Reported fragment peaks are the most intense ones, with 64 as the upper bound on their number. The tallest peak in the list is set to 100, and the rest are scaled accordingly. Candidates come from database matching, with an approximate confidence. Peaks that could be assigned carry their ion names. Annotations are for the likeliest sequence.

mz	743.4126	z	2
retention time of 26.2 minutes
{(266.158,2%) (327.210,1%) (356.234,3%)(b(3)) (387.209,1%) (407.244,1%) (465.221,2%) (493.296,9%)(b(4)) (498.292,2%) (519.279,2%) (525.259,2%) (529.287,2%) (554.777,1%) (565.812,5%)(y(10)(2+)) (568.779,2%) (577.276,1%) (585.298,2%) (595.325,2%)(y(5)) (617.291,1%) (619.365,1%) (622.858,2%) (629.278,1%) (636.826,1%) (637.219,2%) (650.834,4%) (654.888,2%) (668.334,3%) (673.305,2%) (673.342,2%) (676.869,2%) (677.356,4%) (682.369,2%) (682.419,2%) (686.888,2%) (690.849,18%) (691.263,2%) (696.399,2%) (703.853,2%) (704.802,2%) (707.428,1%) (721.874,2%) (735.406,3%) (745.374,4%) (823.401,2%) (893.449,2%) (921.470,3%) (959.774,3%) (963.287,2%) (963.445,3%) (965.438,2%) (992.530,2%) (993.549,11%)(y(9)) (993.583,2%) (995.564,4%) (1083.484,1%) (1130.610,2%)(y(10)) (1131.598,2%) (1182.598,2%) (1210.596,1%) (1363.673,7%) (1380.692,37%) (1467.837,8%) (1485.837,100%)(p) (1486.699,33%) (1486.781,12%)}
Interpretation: NKIHPTSIISGYR
Confidence: probable
Modified residues: none
Chemical formula: C66H108N20O19
Calculated monoisotopic mass: 1484.8100 Da
Bonds covered: 3 of 12
Neutral mass: 1484.811 Da

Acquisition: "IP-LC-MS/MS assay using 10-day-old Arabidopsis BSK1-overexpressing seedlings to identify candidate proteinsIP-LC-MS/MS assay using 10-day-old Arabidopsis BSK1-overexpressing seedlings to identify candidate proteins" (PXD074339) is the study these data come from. Sample from Arabidopsis thaliana. Conditions of this sample: material: seedlings; time: 10 days; extract: anti-GFP immunoprecipitation. Digestion: trypsin. The peptide ions were fragmented by CID; the mass spectrometer was timsTOF Pro.